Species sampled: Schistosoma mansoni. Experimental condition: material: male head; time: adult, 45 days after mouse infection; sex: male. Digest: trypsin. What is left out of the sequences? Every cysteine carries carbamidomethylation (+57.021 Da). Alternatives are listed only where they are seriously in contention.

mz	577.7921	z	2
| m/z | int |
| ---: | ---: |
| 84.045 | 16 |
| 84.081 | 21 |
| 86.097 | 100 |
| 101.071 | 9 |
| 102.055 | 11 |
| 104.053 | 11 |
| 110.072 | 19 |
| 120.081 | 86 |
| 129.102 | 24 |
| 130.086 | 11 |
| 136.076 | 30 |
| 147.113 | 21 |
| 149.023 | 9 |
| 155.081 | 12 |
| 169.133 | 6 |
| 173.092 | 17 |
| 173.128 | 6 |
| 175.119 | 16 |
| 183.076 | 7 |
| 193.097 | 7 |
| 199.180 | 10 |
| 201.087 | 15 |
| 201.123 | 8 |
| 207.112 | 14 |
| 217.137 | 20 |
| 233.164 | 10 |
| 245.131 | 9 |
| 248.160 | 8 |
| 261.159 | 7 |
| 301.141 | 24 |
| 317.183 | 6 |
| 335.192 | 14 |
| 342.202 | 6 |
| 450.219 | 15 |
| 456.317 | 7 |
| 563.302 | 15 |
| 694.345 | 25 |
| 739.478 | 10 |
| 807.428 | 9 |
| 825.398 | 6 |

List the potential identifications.
EAFLMIDSTK, 99%

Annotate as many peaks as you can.
86.097 (imm(L/I)) | 120.081 (imm(F)) | 694.345 (y6+) | 129.102 (y1-H2O+) | 84.081 (imm(K-NH3)) | 147.113 (y1+) | 217.137 (internal LM-CO) | 173.092 (a2+) | 84.045 (imm(E-H2O)) | 450.219 (y4+) | 563.302 (y5+) | 201.087 (b2+) | 335.192 (y3+) | 104.053 (imm(M)) | 130.086 (y1-NH3+) | 102.055 (a1+) | 233.164 (internal FL-CO) | 245.131 (internal LM) | 807.428 (y7+) | 248.160 (y2+) | 261.159 (internal FL) | 183.076 (b2-H2O+) | 317.183 (y3-H2O+)

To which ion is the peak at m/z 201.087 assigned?
Peak m/z 201.087 -> b2+: the first 2 residues (EA), charge 1+.

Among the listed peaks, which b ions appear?
b2.